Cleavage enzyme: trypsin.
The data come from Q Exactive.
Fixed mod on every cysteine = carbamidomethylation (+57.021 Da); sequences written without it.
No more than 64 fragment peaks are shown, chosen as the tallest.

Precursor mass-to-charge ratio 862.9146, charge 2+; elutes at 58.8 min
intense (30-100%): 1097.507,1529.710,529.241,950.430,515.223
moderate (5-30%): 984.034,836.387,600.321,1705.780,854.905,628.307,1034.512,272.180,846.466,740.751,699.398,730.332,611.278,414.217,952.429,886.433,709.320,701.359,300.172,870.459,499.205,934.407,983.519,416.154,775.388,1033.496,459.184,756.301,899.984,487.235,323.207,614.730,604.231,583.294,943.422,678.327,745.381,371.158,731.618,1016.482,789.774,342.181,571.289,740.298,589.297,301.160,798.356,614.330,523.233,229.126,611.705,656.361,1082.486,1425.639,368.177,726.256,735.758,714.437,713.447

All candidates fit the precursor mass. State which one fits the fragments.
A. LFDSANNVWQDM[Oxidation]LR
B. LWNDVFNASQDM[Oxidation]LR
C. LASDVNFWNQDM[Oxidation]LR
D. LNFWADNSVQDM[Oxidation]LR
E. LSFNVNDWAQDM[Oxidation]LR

Option B. The counts of b and y ions that match are 1 for A, 10 for B, 1 for C, 1 for D and 1 for E.

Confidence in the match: 99%
What each peak is:
- 1097.51: y9
- 529.24: b4
- 950.43: y8
- 515.22: int. WNDV
- 836.39: y7
- 628.31: b5
- 272.18: a2
- 611.28: b5-17
- 414.22: b3
- 886.43: y8-64
- 701.36: y6-64
- 300.17: b2
- 416.15: int. WND
- 775.39: b6
- 943.42: b8-17
- 678.33: y5
- 614.33: y5-64
- 1425.64: y12